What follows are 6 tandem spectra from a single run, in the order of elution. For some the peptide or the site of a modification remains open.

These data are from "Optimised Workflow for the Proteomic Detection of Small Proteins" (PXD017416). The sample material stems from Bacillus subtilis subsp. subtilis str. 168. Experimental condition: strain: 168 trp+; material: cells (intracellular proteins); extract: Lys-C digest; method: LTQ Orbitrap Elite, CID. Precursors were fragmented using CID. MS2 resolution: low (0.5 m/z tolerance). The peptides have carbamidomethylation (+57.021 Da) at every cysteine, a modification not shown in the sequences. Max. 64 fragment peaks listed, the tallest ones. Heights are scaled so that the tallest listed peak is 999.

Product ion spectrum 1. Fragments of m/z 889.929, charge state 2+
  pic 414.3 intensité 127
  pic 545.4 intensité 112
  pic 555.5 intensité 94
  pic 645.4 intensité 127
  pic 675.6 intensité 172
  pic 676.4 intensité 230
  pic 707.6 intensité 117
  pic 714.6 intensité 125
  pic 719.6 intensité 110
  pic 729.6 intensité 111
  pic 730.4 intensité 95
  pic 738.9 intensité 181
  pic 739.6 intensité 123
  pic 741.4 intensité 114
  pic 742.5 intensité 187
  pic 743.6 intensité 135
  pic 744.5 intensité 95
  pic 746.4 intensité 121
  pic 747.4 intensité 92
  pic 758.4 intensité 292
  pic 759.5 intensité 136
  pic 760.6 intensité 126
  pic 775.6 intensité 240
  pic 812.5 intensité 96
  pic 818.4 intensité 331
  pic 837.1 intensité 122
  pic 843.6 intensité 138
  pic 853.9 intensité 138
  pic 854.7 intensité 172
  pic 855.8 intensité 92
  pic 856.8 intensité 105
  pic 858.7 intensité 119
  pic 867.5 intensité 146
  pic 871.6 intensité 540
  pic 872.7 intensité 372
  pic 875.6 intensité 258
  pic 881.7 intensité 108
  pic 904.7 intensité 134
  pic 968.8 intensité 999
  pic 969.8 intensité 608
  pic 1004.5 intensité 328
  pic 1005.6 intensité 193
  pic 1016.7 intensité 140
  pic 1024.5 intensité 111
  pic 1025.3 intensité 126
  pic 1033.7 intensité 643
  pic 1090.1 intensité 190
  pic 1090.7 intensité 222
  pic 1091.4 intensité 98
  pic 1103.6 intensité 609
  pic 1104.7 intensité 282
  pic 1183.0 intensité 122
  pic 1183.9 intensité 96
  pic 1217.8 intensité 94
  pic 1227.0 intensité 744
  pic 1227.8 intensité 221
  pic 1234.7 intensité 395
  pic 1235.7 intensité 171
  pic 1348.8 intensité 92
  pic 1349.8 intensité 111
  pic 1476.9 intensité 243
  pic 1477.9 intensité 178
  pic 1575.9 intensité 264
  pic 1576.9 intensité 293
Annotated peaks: no ion series assigned
Interpretation: unassigned

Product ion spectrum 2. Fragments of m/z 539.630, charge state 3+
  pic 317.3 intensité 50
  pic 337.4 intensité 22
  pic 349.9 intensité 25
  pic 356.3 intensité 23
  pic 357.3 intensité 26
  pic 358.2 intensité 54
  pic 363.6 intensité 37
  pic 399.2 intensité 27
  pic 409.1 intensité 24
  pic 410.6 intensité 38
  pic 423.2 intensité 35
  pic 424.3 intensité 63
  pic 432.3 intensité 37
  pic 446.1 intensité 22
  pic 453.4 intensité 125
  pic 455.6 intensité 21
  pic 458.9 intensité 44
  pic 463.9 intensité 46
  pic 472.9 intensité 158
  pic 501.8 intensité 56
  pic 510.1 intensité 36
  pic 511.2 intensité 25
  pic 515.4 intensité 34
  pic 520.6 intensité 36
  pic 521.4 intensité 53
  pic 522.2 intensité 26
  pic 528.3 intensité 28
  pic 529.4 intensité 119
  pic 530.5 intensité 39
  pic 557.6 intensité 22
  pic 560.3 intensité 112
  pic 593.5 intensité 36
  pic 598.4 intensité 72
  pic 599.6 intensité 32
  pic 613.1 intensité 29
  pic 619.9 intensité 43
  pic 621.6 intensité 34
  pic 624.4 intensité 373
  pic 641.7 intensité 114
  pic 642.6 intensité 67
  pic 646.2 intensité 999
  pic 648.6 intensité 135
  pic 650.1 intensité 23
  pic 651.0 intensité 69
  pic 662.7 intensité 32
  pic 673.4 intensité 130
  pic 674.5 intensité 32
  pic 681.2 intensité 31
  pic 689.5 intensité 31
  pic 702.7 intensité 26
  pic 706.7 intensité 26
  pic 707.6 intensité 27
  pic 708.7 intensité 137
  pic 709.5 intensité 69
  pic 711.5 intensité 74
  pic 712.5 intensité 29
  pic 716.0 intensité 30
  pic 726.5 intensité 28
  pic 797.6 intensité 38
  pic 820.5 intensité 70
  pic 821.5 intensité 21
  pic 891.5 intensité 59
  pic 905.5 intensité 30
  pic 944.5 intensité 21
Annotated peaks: no ion series assigned
Interpretation: no reliable match

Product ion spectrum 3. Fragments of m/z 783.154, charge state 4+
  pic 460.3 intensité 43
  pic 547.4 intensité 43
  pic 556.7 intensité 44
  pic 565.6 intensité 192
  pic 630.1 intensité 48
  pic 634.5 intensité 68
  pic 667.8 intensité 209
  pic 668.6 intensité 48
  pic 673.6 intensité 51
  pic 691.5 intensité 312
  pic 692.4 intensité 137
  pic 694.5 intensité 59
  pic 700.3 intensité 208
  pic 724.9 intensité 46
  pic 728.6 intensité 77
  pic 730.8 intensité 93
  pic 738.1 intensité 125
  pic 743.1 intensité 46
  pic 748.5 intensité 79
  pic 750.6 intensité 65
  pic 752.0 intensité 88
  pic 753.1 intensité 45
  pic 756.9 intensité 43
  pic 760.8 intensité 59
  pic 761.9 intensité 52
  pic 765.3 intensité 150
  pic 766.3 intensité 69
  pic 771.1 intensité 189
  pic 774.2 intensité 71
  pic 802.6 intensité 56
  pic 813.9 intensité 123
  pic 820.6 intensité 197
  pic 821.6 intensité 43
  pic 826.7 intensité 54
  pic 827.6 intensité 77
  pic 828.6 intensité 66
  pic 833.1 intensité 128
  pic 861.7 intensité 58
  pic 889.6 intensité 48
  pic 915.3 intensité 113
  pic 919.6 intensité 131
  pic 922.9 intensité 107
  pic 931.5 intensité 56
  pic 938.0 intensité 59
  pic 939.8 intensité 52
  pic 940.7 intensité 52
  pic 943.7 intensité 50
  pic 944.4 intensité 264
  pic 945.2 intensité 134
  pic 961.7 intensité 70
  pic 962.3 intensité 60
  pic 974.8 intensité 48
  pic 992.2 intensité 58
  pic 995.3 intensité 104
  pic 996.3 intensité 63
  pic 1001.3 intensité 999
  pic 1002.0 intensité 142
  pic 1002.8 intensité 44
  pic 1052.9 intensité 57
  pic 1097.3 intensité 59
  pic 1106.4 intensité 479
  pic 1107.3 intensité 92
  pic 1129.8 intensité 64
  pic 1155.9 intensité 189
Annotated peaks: y5 (547.4), y11^2 (565.6), y6 (634.5), b20^3 (667.8), y7 (691.5), y7 iso1 (692.4), b21^3 (700.3), b22^3 (738.1), b9 (748.5), b23^3 (771.1), y8-18 (802.6), y15^2 or b24^3 (813.9), y8 (820.6), y8 iso1 (821.6), b25^3 (833.1), y26^3 (915.3), y9 (919.6), b30^3 (995.3), b20^2 (1001.3), b22^2 (1106.4), y11 (1129.8), b23^2 (1155.9)
Interpretation: N[Deamidated]GGASSSADVSREGVQRDILPIVEGSTVVTK
Estimated confidence: 0.75
Close rivals: NGGASSSADVSREGVQ[Deamidated]RDILPIVEGSTVVTK 0.05; something else 0.20
The peaks do not settle the modification site.

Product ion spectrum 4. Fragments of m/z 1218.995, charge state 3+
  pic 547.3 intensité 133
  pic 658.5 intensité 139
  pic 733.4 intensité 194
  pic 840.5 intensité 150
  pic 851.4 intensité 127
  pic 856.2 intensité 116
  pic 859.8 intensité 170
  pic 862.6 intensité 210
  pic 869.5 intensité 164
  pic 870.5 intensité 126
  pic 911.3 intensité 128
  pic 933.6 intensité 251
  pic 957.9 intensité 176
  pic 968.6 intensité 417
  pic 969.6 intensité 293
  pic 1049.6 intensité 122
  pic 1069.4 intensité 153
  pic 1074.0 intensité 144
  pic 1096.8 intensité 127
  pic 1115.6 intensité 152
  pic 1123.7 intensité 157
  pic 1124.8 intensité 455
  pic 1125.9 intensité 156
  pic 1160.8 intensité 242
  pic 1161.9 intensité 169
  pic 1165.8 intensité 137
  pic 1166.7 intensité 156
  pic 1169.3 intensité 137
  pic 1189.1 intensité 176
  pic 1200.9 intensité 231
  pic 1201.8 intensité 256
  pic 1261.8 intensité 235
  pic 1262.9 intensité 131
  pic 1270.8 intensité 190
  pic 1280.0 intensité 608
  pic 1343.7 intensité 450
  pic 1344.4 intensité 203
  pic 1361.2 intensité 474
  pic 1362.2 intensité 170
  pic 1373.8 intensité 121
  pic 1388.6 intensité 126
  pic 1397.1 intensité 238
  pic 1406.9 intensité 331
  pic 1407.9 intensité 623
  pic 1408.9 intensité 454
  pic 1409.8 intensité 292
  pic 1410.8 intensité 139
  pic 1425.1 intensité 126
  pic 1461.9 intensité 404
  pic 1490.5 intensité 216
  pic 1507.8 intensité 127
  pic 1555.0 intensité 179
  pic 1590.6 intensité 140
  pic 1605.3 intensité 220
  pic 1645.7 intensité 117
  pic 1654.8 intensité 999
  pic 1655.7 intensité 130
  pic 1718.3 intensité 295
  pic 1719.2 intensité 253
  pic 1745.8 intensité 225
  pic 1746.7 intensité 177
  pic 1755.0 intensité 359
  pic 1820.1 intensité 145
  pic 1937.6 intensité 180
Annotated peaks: y5 (547.3), y6-18 (658.5), y8 (862.6), b8 (869.5), y9 (933.6), b9 (968.6), b9 iso1 (969.6), b10 (1096.8), b21^2 (1123.7), y21^2 (1124.8), y24^2 (1280.0), y25^2 (1344.4), b13 (1407.9), b13 iso1 (1408.9), y13 (1409.8), y13 iso1 (1410.8), b27^2 (1461.9), b28^2 (1490.5), b29^2 (1555.0), b30^2 (1605.3), b31^2 (1654.8), b33^2 (1755.0), y17 (1820.1)
Interpretation: LLEVDLDAVKPN[Deamidated]VPSLMTPIVFTN[Deamidated]LAEGETVSIK
Estimated confidence: 0.50
Close rivals: LLEVDLDAVKPN[Deamidated]VPSLMTPIVFTNLAEGETVSIK picked at isotope +1 0.25; something else 0.25
The 1 Da shift has two readings: isotope or deamidation.

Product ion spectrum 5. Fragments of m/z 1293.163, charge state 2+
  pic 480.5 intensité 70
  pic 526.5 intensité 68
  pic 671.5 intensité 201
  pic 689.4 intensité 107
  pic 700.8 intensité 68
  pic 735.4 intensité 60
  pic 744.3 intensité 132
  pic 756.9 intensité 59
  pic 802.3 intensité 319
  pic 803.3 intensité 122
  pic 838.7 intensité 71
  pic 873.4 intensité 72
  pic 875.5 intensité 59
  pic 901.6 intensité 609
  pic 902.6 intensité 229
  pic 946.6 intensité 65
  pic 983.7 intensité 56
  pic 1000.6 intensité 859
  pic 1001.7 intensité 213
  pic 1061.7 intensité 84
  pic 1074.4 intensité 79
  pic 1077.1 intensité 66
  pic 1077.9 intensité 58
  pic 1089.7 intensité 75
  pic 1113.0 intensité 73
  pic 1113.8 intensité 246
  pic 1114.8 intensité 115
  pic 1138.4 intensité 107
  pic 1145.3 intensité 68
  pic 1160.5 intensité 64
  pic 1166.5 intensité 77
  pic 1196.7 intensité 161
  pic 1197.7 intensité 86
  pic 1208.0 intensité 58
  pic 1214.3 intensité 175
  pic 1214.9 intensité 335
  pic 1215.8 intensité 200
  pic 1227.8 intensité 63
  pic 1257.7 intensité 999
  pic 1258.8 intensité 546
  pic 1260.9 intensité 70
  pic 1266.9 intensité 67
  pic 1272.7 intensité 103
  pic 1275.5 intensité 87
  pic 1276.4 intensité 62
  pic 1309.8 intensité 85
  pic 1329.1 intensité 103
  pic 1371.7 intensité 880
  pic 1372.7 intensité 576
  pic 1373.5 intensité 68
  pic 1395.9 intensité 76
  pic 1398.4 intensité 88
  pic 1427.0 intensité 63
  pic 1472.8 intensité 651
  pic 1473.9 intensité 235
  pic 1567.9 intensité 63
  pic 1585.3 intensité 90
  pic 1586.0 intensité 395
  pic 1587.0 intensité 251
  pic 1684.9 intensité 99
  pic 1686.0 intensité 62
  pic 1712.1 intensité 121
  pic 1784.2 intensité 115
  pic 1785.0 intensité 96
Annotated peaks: y4 (480.5), b6-18 (671.5), b6 (689.4), y6 (744.3), b7 (802.3), b7 iso1 (803.3), a8 (873.4), y7 (875.5), b8 (901.6), b8 iso1 (902.6), y8 (946.6), b9-17 (983.7), b9 (1000.6), b9 iso1 (1001.7), y9 (1061.7), b10 (1113.8), b10 iso1 (1114.8), y10 (1160.5), b11-18 (1196.7), b11-18 iso1 (1197.7), b11 (1214.9), b11 iso1 (1215.8), y11 (1257.7), y11 iso1 (1258.8), y12 (1371.7), y12 iso1 (1372.7), y13 (1472.8), y13 iso1 (1473.9), y14-18 (1567.9), y14 (1586.0), y14 iso1 (1587.0), y15 (1684.9), y15 iso1 (1686.0), y16 (1784.2)
Interpretation: [Delta:H(2)C(2)]-YSPDSIIVVLTNPVDAMTYAVYK
Estimated confidence: 0.80
Close rivals: something else 0.20

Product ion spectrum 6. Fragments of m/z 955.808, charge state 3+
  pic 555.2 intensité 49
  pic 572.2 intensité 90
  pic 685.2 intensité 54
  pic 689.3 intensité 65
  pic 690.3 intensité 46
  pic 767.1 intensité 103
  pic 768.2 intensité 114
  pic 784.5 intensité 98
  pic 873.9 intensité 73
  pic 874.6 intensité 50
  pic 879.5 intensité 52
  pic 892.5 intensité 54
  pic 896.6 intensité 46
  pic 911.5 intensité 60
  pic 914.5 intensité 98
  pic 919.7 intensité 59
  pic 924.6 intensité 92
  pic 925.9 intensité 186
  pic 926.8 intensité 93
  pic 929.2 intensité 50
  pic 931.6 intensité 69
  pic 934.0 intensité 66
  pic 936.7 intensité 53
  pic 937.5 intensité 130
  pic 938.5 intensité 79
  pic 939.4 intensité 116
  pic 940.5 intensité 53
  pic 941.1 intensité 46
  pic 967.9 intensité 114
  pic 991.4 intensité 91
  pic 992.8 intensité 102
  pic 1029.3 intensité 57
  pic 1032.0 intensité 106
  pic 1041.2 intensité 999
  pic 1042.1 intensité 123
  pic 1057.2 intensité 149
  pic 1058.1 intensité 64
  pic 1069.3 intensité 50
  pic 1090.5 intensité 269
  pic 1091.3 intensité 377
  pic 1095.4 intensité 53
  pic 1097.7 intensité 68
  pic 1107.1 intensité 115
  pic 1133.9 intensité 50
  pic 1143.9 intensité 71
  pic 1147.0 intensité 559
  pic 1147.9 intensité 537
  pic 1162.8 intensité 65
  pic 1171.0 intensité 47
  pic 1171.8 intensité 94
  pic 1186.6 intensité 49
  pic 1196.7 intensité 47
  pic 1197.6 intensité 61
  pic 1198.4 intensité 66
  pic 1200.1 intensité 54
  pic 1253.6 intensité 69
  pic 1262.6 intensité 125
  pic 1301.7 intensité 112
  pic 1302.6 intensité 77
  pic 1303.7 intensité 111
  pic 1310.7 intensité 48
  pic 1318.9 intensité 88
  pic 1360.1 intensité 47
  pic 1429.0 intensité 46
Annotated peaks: b5-17 (555.2), b5 (572.2), b6 (685.2), b7 (784.5), y17^2 (874.6), b8-17 (914.5), b8 (931.6), y18^2 (939.4), y19^2 (967.9), y20-18^2 (1032.0), y20^2 (1041.2), y21^2 (1090.5), y22^2 (1147.0), y23^2 (1196.7), y24^2 (1253.6), y12 (1262.6), a12 (1303.7)
Interpretation: NDENVLVFGEDVGVN[Deamidated]GGVFRATEGLQK picked at isotope +1
Estimated confidence: 0.90
Molecular formula: C124H194N34O44 | Monoisotopic mass: 2863.3988 Da | Residues the ladder does not order: N1-E3, D11-N15, G16-K27